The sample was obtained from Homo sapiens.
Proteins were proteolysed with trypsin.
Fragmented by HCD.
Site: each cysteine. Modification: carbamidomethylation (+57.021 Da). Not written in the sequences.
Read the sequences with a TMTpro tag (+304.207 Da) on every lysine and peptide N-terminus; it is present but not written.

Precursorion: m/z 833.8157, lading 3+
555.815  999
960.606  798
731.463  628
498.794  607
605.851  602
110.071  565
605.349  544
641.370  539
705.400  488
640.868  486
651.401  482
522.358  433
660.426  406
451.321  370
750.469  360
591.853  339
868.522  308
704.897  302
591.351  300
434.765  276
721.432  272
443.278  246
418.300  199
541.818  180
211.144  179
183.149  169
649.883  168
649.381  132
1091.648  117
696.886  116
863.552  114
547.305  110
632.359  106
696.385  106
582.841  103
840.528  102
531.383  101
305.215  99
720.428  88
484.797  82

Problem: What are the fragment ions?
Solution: 110.071 is imm(H), 183.149 is int(PL-CO), 211.144 is int(PL), 305.215 is cleaved tag, 418.300 is b1, 434.765 is b5^2, 451.321 is y1, 498.794 is b6^2, 522.358 is y2, 531.383 is b2, 547.305 is b7-NH3^2, 555.815 is b7^2, 605.349 is b8^2, 605.851 is b8^2 isotope, 632.359 is b9-NH3^2, 640.868 is b9^2, 641.370 is b9^2 isotope, 651.401 is y3, 660.426 is b3, 696.385 is b10-NH3^2, 696.886 is b10-NH3^2 isotope, 704.897 is b10^2, 705.400 is b10^2 isotope, 731.463 is b4, 750.469 is y4, 840.528 is a5, 863.552 is y5, 868.522 is b5, 960.606 is y6, 1091.648 is y7

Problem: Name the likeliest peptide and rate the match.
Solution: {"ILEAHQNVAQMPLVEAK": "99%"}

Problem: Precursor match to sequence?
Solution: Using the theoretical m/z of 833.8131, one obtains an error of +3.1 ppm.

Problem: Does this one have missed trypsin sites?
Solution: No.